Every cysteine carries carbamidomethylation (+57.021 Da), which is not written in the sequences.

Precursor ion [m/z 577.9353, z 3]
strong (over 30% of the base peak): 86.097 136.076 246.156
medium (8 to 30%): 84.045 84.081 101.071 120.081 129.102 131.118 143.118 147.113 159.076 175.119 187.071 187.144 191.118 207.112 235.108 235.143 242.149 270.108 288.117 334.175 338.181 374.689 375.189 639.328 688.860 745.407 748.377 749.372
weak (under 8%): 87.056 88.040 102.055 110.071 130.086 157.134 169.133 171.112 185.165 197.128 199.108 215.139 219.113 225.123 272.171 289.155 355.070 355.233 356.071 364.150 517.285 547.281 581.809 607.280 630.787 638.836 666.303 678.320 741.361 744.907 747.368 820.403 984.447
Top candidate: DATIAFEENGHSVDAR, 99%
Molecular formula: C72H110N22O28
Mass error: -1.1 ppm
Bonds covered: 9 of 15
Source protein: Cytochrome b5 (TRIADDRAFT_9293, B3SCI3)
Measured neutral mass: 1730.784 Da
Assignments: 175.119 -> y1; 246.156 -> y2; 547.281 -> y5; 741.361 -> y7; 984.447 -> y9; 630.787 -> y11(2+); 666.303 -> y12(2+); 187.071 -> b2; 288.117 -> b3; 270.108 -> b3-H2O; 88.040 -> a1; 159.076 -> a2; 84.045 -> immonium E-H2O; 86.097 -> immonium L/I; 87.056 -> immonium N; 102.055 -> immonium E; 110.071 -> immonium H; 120.081 -> immonium F

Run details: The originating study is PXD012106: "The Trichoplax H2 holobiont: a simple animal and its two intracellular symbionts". The sample was sourced from Trichoplax sp. H2. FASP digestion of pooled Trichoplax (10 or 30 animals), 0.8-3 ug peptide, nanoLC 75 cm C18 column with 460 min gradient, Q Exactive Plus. Recorded for this sample: material: whole animals. Enzymatic digestion was performed using trypsin. These are HCD spectra.